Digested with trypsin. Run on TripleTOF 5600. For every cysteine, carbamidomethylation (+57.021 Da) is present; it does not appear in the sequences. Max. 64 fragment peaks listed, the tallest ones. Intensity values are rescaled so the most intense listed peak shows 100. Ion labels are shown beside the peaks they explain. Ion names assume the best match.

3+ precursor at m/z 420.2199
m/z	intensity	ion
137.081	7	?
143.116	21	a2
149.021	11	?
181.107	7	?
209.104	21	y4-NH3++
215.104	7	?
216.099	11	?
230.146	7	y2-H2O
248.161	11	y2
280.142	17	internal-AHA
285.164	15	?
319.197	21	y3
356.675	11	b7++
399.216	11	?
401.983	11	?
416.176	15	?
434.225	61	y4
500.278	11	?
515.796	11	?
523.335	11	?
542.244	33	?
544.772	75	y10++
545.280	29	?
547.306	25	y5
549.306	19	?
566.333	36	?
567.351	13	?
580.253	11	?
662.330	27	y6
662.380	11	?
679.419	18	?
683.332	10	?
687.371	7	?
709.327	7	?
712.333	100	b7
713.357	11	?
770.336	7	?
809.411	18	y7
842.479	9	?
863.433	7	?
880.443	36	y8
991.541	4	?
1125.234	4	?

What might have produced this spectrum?
GLAHAFDIDATK, 0.99